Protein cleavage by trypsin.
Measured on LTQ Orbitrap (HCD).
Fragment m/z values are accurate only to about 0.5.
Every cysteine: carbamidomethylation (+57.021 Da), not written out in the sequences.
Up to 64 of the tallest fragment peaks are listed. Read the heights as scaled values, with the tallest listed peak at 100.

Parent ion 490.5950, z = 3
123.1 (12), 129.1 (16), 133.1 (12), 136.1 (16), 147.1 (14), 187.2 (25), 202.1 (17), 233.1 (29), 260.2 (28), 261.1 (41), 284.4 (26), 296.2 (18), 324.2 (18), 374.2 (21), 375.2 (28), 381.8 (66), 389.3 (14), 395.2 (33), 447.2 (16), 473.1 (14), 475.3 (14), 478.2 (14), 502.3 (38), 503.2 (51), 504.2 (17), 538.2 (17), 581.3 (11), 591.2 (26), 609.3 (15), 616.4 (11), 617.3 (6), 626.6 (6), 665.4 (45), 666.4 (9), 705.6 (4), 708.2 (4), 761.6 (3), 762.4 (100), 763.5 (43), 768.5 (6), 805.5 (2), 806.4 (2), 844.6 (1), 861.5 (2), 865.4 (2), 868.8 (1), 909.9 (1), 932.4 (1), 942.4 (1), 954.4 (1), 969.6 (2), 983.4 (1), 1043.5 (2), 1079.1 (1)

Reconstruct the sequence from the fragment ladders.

A precursor at m/z 490.5950 with charge 3+ means a neutral mass of 1468.763 Da.

For the y series, read from the C-terminus and start from water plus a proton (19.018):
y1 147.1: +128.1 = K/Q
y2 260.2: +113.1 = L/I
y3 389.3: +129.1 = E
y4 502.3: +113.0 = L/I
y5 665.4: +163.1 = Y
y6 762.4: +97.0 = P
y7 861.5: +99.1 = V
Last y ion to whole peptide (MH+): 608.3 = residues left unassigned

b fragments, read from the N-terminus, starting with one proton (1.007):
b ion 375.2: +374.2 = residues left unassigned
b ion 538.2: +163.0 = Y
b ion 609.3: +71.1 = A
b ion 708.2: +98.9 = V
b ion 805.5: +97.3 = P

Reading, N- to C-terminus: {374.2}YAVPYLEL(K/Q) (unresolved stretches are given as masses). Mass does not tell L from I, so L stands for either.

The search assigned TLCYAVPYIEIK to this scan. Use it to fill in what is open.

TLC(cam) weighs 374.162, for the gap of 374.2.
Calculated mass 1468.764 Da; observed 1468.763 Da.

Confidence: high
Fragment assignments:
- 129.1: y1-H2O+
- 136.1: immonium Y
- 147.1: y1+
- 187.2: a2+
- 260.2: y2+
- 375.2: b3+
- 381.8: y6++
- 389.3: y3+
- 502.3: y4+
- 538.2: b4+
- 581.3: a5+
- 591.2: b5-H2O+
- 609.3: b5+
- 665.4: y5+
- 666.4: y5+ isotope
- 708.2: b6+
- 762.4: y6+
- 763.5: y6+ isotope
- 805.5: b7+
- 861.5: y7+